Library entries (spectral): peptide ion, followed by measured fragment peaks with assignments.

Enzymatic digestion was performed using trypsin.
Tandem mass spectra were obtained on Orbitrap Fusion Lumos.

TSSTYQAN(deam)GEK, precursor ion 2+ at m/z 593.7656
147.1084	11	?
158.0921	8	?
161.0918	16	a2
171.0758	7	b2-H2O
175.1183	30	?
189.0863	14	b2
234.1231	12	?
242.1496	5	?
244.1652	7	?
254.1135	5	?
260.1965	6	?
262.1183	20	?
316.1613	25	?
318.1769	6	?
327.2136	7	?
333.1781	15	y3
335.1345	24	?
343.2084	11	?
355.0682	6	?
363.1671	11	?
420.2222	9	?
448.2064	25	y4
455.7438	5	?
463.2311	5	?
466.2626	5	?
472.2496	5	?
475.2494	12	?
479.1857	5	?
515.2549	5	?
519.2415	17	y5
523.7770	29	?
528.7733	6	?
530.7816	6	?
537.2862	41	?
542.3039	6	?
550.2710	12	?
559.2720	11	?
574.8160	20	?
576.2907	23	?
577.2720	87	?
630.2739	10	y6-NH3
647.3051	10	y6
670.3625	6	?
674.3456	19	?
680.3815	5	?
711.1313	13	?
746.8795	7	?
747.3790	13	?
787.4365	5	?
810.3586	28	y7
830.3882	12	?
910.4721	7	?
911.4103	14	y8
945.4931	30	?
949.4913	6	?
972.4774	6	?
980.5364	17	?
998.4342	21	y9
1007.5303	14	?
1059.5002	11	?
1077.5889	100	?
1262.6665	30	?
1363.7107	41	?
1474.7661	9	?
ID confidence: confident, 99%